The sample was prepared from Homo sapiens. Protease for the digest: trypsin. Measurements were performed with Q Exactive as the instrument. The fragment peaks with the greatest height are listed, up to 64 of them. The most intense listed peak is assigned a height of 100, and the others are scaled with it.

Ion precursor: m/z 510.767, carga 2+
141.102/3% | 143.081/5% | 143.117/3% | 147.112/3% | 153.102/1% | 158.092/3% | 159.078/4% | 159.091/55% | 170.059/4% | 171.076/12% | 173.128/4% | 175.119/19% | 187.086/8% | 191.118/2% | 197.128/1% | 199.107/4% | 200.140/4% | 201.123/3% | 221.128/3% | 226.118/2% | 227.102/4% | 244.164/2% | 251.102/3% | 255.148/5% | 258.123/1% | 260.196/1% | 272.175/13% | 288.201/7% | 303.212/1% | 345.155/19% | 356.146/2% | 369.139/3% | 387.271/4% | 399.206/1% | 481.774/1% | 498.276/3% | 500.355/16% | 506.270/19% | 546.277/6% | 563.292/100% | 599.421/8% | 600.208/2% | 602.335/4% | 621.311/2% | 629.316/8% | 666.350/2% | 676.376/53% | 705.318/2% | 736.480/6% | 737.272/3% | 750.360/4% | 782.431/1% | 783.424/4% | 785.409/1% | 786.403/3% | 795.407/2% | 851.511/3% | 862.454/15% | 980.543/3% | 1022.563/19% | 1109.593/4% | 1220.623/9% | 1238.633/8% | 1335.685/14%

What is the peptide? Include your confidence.
SAWLGPAYR, secure, 99%

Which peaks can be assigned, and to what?
ion	m/z
y1-NH3	158.092
b2	159.078
imm W	159.091
y1	175.119
GPA internal	226.118
AW internal	258.123
b3	345.155
y4	506.270
y5	563.292
y6	676.376
y7	862.454

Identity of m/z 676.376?
m/z 676.376, ion y6, the last 6 residues (LGPAYR), charge 1+.

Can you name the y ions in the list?
y1, y4, y5, y6 and y7.